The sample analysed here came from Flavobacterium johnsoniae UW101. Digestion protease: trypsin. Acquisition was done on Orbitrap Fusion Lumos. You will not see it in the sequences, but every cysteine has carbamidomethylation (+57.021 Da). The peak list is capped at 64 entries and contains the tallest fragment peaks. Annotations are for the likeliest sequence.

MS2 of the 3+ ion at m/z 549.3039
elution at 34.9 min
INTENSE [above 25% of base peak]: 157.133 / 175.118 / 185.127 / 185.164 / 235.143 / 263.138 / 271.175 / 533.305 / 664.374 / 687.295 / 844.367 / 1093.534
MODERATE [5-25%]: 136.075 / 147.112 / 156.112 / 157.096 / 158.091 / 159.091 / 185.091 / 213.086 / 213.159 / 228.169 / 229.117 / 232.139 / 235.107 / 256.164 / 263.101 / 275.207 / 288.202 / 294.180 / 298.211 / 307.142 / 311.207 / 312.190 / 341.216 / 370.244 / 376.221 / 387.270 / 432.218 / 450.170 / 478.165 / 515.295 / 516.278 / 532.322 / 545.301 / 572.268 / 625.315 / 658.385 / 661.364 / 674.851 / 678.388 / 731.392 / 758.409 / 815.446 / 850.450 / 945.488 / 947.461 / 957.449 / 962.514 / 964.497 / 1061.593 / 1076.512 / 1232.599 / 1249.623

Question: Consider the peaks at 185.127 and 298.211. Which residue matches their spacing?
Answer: The gap comes to 113.084. The residue that fits is leucine or isoleucine (L/I), residue mass 113.084.

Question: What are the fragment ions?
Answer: 185.13 (b2+); 157.13 (a2+); 664.37 (y6+); 1093.53 (y9+); 1249.62 (y11+); 964.50 (y8+); 850.45 (y7+); 625.32 (y11++); 159.09 (immonium W); 147.11 (y1+); 298.21 (b3+); 674.85 (y12++); 1076.51 (y9-NH3+); 1232.60 (y11-NH3+); 731.39 (y13++); 947.46 (y8-NH3+); 341.22 (int. ALVG); 256.16 (int. VGV); 275.21 (y2+)

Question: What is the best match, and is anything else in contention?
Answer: {"IALVGVENWGANFKK": 0.99}

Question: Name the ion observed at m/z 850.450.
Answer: The m/z 850.450 peak is y7+, meaning the last 7 residues (WGANFKK), charge 1+.

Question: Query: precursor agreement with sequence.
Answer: With a calculated m/z of 549.3069, the error comes to -5.4 ppm.